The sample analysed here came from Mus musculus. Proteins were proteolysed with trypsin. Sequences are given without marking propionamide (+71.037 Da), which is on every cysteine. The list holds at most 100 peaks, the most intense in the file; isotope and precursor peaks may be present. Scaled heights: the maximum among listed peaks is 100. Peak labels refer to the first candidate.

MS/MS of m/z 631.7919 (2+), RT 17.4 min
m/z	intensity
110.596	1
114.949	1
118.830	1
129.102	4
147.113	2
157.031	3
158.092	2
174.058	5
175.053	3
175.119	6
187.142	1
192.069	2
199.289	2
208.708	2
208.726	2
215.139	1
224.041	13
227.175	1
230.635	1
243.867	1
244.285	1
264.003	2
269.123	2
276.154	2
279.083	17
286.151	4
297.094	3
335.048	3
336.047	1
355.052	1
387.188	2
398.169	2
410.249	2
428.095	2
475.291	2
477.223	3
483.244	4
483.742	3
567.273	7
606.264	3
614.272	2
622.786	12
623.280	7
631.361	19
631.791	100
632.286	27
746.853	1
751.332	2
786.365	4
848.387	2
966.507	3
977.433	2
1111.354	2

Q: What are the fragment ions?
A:
175.119,y1
477.223,y3
606.264,y4
848.387,y6
977.433,y7
567.273,y8²⁺
286.151,b2
786.365,b6
158.092,y1-NH3
269.123,b2-NH3
398.169,b3-NH3
622.786,precursor-H2O²⁺
623.280,precursor-NH3²⁺
631.791,precursor²⁺

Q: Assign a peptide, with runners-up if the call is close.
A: ERELEECQR - firm

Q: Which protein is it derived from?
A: E3 ubiquitin-protein ligase CHIP (Stub1, Q9WUD1), residues 175 to 183.

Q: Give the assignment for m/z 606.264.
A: Assignment for m/z 606.264: y4, i.e. the last 4 residues (ECQR), charge 1+.

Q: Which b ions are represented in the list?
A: b2 and b6.